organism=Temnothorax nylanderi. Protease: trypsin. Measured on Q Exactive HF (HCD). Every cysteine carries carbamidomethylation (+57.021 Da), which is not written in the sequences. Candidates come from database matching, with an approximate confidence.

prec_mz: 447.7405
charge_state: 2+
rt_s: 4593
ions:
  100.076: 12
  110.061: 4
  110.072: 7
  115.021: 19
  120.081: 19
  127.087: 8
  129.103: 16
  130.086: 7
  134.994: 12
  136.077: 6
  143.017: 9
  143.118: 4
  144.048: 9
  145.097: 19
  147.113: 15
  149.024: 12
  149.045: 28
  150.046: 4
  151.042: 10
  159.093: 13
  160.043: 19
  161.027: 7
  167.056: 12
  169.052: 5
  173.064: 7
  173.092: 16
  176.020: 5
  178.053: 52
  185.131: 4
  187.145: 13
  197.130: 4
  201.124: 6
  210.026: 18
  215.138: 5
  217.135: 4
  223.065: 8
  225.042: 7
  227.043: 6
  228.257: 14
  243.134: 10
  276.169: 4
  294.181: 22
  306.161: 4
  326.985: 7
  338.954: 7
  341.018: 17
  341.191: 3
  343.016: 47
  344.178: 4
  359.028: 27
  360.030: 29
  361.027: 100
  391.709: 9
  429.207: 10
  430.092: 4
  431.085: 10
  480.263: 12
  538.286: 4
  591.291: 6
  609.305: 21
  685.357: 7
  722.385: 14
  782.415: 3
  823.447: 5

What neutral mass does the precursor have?
893.466 Da, where the mass equals 2 times (m/z − 1.00728).

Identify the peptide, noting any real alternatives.
* ATIEWFK [very strong, 99%]

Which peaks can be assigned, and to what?
147.113 is y1 | 294.181 is y2 | 480.263 is y3 | 609.305 is y4 | 722.385 is y5 | 823.447 is y6 | 173.092 is b2 | 129.103 is y1-H2O | 130.086 is y1-NH3 | 276.169 is y2-H2O | 591.291 is y4-H2O | 145.097 is a2 | 120.081 is immonium F | 159.093 is immonium W